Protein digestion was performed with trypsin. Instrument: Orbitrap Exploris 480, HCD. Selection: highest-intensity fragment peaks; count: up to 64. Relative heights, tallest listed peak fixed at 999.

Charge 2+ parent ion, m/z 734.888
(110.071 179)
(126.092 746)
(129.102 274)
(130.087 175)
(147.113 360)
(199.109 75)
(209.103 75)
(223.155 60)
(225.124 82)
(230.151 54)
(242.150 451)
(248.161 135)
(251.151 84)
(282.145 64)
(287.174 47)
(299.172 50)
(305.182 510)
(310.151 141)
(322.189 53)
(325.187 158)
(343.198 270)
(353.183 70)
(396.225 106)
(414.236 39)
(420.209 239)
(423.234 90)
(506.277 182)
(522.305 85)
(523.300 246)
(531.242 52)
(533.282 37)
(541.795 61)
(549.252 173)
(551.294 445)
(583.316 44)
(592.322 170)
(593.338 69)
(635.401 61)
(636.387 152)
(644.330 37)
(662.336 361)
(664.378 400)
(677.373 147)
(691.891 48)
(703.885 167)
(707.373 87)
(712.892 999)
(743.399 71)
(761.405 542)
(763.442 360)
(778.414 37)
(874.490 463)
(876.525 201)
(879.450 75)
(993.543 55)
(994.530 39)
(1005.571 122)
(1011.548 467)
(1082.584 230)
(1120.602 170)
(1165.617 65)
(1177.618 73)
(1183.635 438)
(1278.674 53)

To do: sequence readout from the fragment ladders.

The neutral mass of the precursor (m/z 734.888, 2+) is 1467.761 Da.

y series, C-terminal end first, starting from the mass of water plus a proton (19.018):
y1 147.113: +128.095 = K
y2 248.161: +101.048 = T
y3 305.182: +57.021 = G
y4 420.209: +115.027 = D
y5 549.252: +129.043 = E
y6 662.336: +113.084 = L/I
y7 761.405: +99.069 = V
y8 874.490: +113.085 = L/I
y9 1011.548: +137.058 = H
y10 1082.584: +71.036 = A
y11 1183.635: +101.051 = T
Taking the last y ion from MH+ leaves 285.13 = tentatively E + R, or V + W, order unknown

Result: [285.13]TAHLVLEDGTK, incomplete where a mass is shown. Each L may be isoleucine.

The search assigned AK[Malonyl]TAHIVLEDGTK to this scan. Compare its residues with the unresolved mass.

285.13: AK[Malonyl], 285.132 by calculation
Its calculated mass is 1467.757 Da, and the precursor gives 1467.761.

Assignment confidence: secure, 99%
Matched peaks: 147.11 (y1); 248.16 (y2); 305.18 (y3); 420.21 (y4); 549.25 (y5); 662.34 (y6); 761.41 (y7); 874.49 (y8); 1011.55 (y9); 506.28 (y9++); 1082.58 (y10); 541.80 (y10++); 1183.64 (y11); 592.32 (y11++); 129.10 (y1-H2O); 130.09 (y1-NH3); 230.15 (y2-H2O); 287.17 (y3-H2O); 531.24 (y5-H2O); 644.33 (y6-H2O); 743.40 (y7-H2O); 993.54 (y9-H2O); 994.53 (y9-NH3); 533.28 (y10-NH3++); 1165.62 (y11-H2O); 583.32 (y11-H2O++); 209.10 (internal AH); 223.16 (internal HI-CO); 251.15 (internal HI); 310.15 (internal TAH); 322.19 (internal AHI); 423.23 (internal TAHI); 110.07 (H immonium)